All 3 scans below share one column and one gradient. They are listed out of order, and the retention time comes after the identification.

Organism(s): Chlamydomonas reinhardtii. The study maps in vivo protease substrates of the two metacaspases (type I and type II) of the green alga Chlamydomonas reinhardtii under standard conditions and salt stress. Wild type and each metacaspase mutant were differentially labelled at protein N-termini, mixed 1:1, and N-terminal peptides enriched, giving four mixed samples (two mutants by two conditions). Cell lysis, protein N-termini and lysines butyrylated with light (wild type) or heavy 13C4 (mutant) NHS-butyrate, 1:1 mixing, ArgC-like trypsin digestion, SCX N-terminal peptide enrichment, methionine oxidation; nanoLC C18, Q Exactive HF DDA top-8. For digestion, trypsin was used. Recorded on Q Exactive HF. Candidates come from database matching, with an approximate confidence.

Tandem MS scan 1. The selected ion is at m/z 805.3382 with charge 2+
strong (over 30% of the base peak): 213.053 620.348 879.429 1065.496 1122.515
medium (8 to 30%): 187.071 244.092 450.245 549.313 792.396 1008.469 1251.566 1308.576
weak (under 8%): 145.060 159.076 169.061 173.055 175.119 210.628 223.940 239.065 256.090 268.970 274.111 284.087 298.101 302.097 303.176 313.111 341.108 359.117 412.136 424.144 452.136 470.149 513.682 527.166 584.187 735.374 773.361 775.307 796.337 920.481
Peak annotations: 175.119 [y1] | 303.176 [y2] | 450.245 [y3] | 549.313 [y4] | 620.348 [y5] | 735.374 [y6] | 792.396 [y7] | 879.429 [y8] | 1008.469 [y9] | 1065.496 [y10] | 1122.515 [y11] | 1251.566 [y12] | 1308.576 [y13] | 173.055 [b2] | 302.097 [b3] | 359.117 [b4] | 284.087 [b3-H2O] | 341.108 [b4-H2O] | 470.149 [b5-H2O] | 527.166 [b6-H2O] | 584.187 [b7-H2O] | 145.060 [a2] | 796.337 [p-H2O++] | 159.076 [int. GE-CO] | 169.061 [int. GE-H2O] | 187.071 [int. GE] | 244.092 [int. GEG]
Call: N(+0.98)GEGEGGESGDAVFQR
Probability: 99%
Elution time: 63.7 minutes

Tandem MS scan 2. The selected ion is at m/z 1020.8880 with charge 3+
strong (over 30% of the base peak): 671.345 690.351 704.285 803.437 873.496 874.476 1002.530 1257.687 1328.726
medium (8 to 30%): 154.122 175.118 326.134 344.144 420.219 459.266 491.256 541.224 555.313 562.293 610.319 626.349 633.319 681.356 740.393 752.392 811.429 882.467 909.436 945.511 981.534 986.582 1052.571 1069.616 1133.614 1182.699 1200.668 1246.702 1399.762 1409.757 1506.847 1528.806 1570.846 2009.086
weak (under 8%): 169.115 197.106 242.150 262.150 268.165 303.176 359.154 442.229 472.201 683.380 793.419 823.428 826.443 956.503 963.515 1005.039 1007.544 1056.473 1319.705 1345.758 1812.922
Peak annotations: 175.118 [y1] | 262.150 [y2] | 420.219 [y4] | 491.256 [y5] | 562.293 [y6] | 690.351 [y8] | 803.437 [y9] | 874.476 [y10] | 945.511 [y11] | 1002.530 [y12] | 1200.668 [y13] | 1257.687 [y14] | 1328.726 [y15] | 1399.762 [y16] | 1528.806 [y17] | 2009.086 [y23] | 1005.039 [y23++] | 442.229 [b4] | 555.313 [b5] | 626.349 [b6] | 740.393 [b8] | 811.429 [b9] | 882.467 [b10] | 981.534 [b11] | 1052.571 [b12] | 793.419 [b9-H2O] | 963.515 [b11-H2O] | 242.150 [int. LQ] | 268.165 [int. VAP]
Call: AELQLAGGAAVAPVAGGVEAAGK(+70.04)GAALGAAAGTSR
Probability: 90%
Elution time: 163.0 minutes

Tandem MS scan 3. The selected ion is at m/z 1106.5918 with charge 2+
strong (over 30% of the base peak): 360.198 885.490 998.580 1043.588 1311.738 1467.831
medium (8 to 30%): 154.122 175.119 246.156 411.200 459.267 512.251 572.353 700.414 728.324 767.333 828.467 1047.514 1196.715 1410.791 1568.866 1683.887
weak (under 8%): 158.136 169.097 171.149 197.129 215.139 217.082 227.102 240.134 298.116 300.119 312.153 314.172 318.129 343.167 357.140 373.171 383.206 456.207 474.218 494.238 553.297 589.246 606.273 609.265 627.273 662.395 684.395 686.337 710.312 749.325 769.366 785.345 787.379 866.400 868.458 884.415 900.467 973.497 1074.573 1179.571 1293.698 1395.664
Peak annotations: 175.119 [y1] | 246.156 [y2] | 360.198 [y3] | 459.267 [y4] | 572.353 [y5] | 700.414 [y6] | 828.467 [y7] | 885.490 [y8] | 998.580 [y9] | 1196.715 [y10] | 1311.738 [y11] | 1410.791 [y12] | 1467.831 [y13] | 1568.866 [y14] | 1683.887 [y15] | 343.167 [y3-NH3] | 868.458 [y8-NH3] | 298.116 [b2-NH3] | 411.200 [b3-NH3] | 512.251 [b4-NH3] | 627.273 [b5-NH3] | 728.324 [b6-NH3] | 785.345 [b7-NH3] | 884.415 [b8-NH3] | 197.129 [int. IT-H2O] | 215.139 [int. IT] | 217.082 [int. TD] | 300.119 [int. TDT-H2O] | 314.172 [int. DK(+70.04)] | 318.129 [int. TDT] | 373.171 [int. DTGV]
Call: QWITDTGVDK(+70.04)IGQQLVNAR
Probability: 90%
Elution time: 179.8 minutes